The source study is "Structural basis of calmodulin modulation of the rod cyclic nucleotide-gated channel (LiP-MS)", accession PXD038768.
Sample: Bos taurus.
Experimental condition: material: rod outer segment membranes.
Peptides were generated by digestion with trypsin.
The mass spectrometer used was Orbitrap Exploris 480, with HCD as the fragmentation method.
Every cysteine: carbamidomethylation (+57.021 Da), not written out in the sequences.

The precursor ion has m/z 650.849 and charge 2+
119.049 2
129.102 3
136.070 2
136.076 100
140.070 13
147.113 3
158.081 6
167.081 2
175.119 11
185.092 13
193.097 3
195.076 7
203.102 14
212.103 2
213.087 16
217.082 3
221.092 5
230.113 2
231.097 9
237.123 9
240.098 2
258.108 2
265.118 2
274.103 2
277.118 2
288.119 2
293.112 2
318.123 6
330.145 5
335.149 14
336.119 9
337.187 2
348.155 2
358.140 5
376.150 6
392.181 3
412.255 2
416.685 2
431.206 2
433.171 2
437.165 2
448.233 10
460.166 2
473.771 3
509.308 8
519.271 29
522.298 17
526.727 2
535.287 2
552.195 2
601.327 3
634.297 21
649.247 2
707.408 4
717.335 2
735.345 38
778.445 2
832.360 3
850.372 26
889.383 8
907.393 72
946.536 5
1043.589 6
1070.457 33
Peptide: QEPPAAPTPPPAK [strong, 90%]
Molecular formula: C59H93N15O18
Share of listed intensity explained: 10%
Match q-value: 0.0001
Protein: Cell cycle exit and neuronal differentiation 1 (CEND1, Q08DC9)
Species: Bos taurus
Observed mass: 1299.683 Da
Explained peaks:
y1-18 129.102
y1 147.113
a2 230.113
b2-18 240.098
b2 258.108
y4 412.255
y10^2 473.771
y5 509.308
y11^2 522.298
y7 707.408
y8 778.445
y10 946.536
y11 1043.589
Likely co-fragmented peptide: ETYGDTDAICR (2+), giving y1 175.119, b2 231.097, y2 335.149, y3 448.233, y4 519.271, y5 634.297, y6 735.345, y7 850.372, y8 907.393, y9 1070.457